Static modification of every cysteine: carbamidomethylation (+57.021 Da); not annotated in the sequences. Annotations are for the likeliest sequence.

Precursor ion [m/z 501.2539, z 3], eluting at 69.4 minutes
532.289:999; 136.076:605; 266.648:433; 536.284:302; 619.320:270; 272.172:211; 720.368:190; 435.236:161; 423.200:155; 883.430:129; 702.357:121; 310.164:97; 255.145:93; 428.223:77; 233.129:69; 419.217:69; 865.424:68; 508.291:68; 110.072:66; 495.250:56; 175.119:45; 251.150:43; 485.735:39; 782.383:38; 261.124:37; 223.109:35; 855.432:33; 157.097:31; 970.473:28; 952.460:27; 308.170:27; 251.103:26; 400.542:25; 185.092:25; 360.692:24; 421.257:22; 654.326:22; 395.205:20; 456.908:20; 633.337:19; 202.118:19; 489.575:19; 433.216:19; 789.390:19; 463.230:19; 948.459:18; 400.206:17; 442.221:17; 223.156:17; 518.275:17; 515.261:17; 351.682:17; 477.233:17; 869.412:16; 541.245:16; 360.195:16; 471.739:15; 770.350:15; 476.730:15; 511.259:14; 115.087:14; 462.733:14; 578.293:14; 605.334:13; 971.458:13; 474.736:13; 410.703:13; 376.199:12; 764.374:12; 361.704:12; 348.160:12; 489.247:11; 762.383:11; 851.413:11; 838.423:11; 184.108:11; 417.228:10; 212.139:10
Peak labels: y1 +R 175.119 | y3 +NS 376.199 | y4 +G 433.216 | y5 +V 532.289 | y5(2+) 266.648 | y6 +S 619.320 | y6(2+) 310.164 | b8 883.430 | b9 +S 970.473 | y5-NH3 515.261 | y11-NH3(2+) 578.293 | b8-H2O 865.424 | b9-H2O 952.460 | parent-H2O(3+) 495.250 | int VG 157.097 | int PS 185.092
ID: SLEEVLDPSVGNSR, 25% / something unlisted, 75%
Neutral mass: 1500.740 Da

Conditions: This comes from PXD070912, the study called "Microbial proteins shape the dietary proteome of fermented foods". The sample: material: tempeh; extract: SDS lysate, S-Trap tryptic peptides. Proteolysis: trypsin. Spectra from Orbitrap Exploris 480, fragmentation method HCD.